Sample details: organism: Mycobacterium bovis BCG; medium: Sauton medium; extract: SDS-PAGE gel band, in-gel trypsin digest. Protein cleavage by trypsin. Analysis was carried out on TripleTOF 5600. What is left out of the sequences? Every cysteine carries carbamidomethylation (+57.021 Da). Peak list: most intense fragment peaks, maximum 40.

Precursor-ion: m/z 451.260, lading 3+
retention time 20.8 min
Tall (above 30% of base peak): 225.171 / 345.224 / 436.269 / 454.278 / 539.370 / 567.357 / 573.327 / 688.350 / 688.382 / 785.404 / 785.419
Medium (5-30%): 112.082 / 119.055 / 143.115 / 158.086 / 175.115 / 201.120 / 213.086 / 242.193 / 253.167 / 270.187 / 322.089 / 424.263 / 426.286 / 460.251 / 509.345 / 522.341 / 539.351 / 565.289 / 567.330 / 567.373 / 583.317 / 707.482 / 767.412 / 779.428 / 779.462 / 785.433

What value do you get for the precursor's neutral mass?
Mass (neutral) 1350.758 Da, computed as (m/z − 1.00728) × 3.

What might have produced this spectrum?
RIPSLPDLDGIR (confidence 0.99)

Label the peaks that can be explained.
internal PD = 213.086 | a2 = 242.193 | b2-NH3 = 253.167 | y3 = 345.224 | b4-H2O = 436.269 | b4 = 454.278 | y4 = 460.251 | b5 = 567.357 | y5 = 573.327 | y6 = 688.350 | y7-H2O = 767.412 | b7 = 779.428 | y7 = 785.419

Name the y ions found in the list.
y3, y4, y5, y6 and y7.

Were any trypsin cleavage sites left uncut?
The missed-cleavage count is 1, with no cut after R1.